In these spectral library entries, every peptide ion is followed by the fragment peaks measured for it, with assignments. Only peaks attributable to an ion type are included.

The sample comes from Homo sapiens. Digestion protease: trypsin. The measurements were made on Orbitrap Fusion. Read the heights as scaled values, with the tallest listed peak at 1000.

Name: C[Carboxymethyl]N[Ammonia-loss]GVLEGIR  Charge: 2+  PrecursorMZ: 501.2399
> 134.028;14 (a1)
> 143.119;54 (internal GI-CO)
> 157.110;18 (y1-H2O)
> 158.094;99 (y1-NH3)
> 171.114;38 (internal GI)
> 175.120;276 (y1)
> 185.166;47 (internal VL-CO)
> 187.072;15 (internal EG)
> 213.162;17 (internal VL)
> 215.141;39 (internal LE-CO)
> 231.045;115 (a2)
> 241.029;39 (b2-H2O)
> 243.136;50 (internal LE)
> 259.040;589 (b2)
> 271.178;35 (y2-NH3)
> 282.147;16 (internal LEG-H2O)
> 288.067;23 (a3)
> 288.204;19 (y2)
> 298.051;28 (b3-H2O)
> 300.157;94 (internal LEG)
> 316.062;546 (b3)
> 328.200;110 (y3-NH3)
> 345.227;530 (y3)
> 387.136;235 (a4)
> 397.122;18 (b4-H2O)
> 415.131;139 (b4)
> 456.258;70 (y4-H2O)
> 457.247;52 (y4-NH3)
> 474.270;455 (y4)
> 569.346;28 (y5-H2O)
> 587.355;1000 (y5)
> 686.425;111 (y6)
> 726.419;14 (y7-NH3)
> 743.446;146 (y7)
How sure: 90%